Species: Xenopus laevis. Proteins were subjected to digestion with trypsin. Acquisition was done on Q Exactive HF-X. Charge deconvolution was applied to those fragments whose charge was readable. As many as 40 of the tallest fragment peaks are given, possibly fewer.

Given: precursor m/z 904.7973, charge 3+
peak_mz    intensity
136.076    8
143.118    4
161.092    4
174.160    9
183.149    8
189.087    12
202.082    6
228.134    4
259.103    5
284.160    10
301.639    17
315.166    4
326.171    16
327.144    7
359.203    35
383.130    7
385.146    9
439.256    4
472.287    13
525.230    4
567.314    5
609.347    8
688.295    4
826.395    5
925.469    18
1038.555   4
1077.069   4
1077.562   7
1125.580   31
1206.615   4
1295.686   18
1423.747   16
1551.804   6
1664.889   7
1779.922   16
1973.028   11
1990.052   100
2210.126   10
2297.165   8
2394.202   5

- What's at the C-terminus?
  That is arginine (R).

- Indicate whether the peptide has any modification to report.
  No.

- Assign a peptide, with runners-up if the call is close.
  TSLNSGYPIDLQQGISLGQMHLPSR
Probability correct: 0.99
Could also be: none

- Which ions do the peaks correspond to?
  1990.052  y18
359.203  y3
1125.580  y10
925.469  y8
1295.686  y12
1423.747  y13
326.171  internal PID
1779.922  y16
472.287  y4
189.087  b2
284.160  b3-H2O
2210.126  y20
2297.165  y21
609.347  y5
136.076  imm(Y)
1077.562  y19²⁺ iso1
1664.889  y15
1551.804  y14
202.082  internal NS
259.103  internal NSG
2394.202  y22-NH3
567.314  internal PIDLQ
315.166  internal SLN
439.256  internal PIDL
1038.555  y9
161.092  a2
228.134  y4-NH3²⁺
1077.069  y19²⁺